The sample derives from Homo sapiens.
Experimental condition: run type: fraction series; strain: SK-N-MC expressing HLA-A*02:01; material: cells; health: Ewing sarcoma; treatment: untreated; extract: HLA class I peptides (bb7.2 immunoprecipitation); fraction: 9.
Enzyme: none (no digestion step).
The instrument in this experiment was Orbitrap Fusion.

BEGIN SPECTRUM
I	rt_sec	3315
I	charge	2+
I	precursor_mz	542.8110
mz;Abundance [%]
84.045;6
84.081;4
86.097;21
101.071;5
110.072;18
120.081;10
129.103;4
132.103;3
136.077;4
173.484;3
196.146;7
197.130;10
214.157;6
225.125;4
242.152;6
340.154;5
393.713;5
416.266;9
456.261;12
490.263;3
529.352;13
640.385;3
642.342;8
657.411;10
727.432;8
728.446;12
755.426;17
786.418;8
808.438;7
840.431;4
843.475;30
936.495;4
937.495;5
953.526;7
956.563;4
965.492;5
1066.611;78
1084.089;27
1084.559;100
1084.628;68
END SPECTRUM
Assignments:
84.045,Imm-Q-NH3
86.097,Imm-L/I
101.071,a(1)
132.103,y(1)
214.157,a(2)
225.125,b(2)-NH3
242.152,b(2)
340.154,b(3)-NH3
416.266,y(3)
529.352,y(4)
640.385,y(5)-NH3
657.411,y(5)
728.446,y(6)
808.438,b(7)-NH3
843.475,y(7)
936.495,b(8)-NH3
953.526,b(8)
956.563,y(8)
1084.628,prec
Rank 1: QLDAQLRQL
Reliability: 0.99
Other possibilities: none
Monoisotopic mass: 1083.6037 Da
Error: +3.5 ppm
Neutral mass: 1083.607 Da